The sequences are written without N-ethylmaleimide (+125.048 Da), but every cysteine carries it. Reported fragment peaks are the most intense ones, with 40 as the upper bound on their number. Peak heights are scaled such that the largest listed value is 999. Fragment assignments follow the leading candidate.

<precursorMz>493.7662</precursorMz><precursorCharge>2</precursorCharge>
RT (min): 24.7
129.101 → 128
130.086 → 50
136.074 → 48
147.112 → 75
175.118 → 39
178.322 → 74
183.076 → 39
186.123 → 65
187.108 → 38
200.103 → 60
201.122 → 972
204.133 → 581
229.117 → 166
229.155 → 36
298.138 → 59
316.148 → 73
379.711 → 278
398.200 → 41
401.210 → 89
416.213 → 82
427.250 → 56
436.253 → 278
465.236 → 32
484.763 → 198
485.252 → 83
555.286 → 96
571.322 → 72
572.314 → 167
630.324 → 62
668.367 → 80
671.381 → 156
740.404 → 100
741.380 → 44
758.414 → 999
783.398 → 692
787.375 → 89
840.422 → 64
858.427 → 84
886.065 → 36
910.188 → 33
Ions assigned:
129.101: y1-18
130.086: y1-17
147.112: y1
186.123: y2-18
187.108: y2-17
201.122: a2
204.133: y2
229.117: b2
298.138: b3-18
316.148: b3
379.711: y7^2+
398.200: y4-18
416.213: y4
427.250: y8-18^2+
436.253: y8^2+
484.763: precursor-18^2+
485.252: precursor-17^2+
555.286: y5-17
571.322: b5
572.314: y5
668.367: b6
671.381: y6
740.404: y7-18
741.380: y7-17
758.414: y7
783.398: b7
840.422: b8
Top candidate: DLSVRPDGK (prob. 0.99)
Modifications: none; Formula: C41H71N13O15; Calculated mass: 985.5193 Da; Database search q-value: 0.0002; Order not fixed by the main ion series: none

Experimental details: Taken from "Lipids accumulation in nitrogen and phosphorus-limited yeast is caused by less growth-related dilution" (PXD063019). Species listed for the study: Yarrowia lipolytica and Rhodotorula toruloides. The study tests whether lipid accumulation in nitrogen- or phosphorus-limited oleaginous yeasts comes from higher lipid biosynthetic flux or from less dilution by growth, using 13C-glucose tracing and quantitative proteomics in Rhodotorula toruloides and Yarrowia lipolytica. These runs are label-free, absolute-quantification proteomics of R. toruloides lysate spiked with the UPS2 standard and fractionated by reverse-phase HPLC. The sample: strain: IFO0880; material: cells; method: label-free data-dependent acquisition, Orbitrap Fusion Lumos. Protease used: trypsin. Note that fragmentation was by HCD.